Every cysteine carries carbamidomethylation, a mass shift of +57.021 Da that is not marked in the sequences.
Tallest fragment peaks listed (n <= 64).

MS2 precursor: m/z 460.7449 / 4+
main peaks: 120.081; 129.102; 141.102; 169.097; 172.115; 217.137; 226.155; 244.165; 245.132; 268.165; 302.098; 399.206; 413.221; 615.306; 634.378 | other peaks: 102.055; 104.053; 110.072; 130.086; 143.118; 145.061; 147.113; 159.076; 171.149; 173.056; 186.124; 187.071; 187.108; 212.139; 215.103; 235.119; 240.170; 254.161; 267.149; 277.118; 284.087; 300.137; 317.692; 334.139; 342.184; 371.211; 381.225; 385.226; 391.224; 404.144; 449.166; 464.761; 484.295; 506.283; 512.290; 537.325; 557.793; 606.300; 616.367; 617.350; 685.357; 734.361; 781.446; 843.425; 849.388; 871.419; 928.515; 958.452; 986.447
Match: MIPAVVDGEFFPRHPK (confidence 0.99)
Mods: none
Chemical formula: C86H130N22O21S
Precursor error: +0.2 ppm
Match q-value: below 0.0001
Order not shown by the fragments: M1-I2, G8-E9
Fragment annotation: 169.097 internal PA | 268.165 internal PAV | 217.137 a2 | 244.165 y2 | 634.378 y5 | 120.081 immonium F | 141.102 internal PA-CO | 302.098 internal DGE | 245.132 b2 | 129.102 y1-H2O | 413.221 b4 | 615.306 y10(2+) | 226.155 y2-H2O | 147.113 y1 | 781.446 y6 | 512.290 b5 | 557.793 y9(2+) | 173.056 internal DG | 254.161 internal PR | 102.055 immonium E | 104.053 immonium M | 928.515 y7 | 342.184 b3 | 464.761 y7(2+) | 215.103 internal VD | 391.224 y6(2+) | 187.071 internal GE | 617.350 y5-NH3 | 110.072 immonium H | 317.692 y5(2+) | 381.225 y3 | 449.166 internal DGEF | 334.139 internal GEF | 484.295 a5 | 284.087 internal DGE-H2O | 130.086 y1-NH3 | 385.226 a4 | 235.119 internal HP | 277.118 internal EF | 145.061 internal DG-CO | 187.108 internal VD-CO | 159.076 internal GE-CO | 537.325 y4 | 606.300 y10-H2O(2+)

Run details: Derived from Mus musculus. Proteins were subjected to digestion with trypsin. Note that fragmentation was by HCD.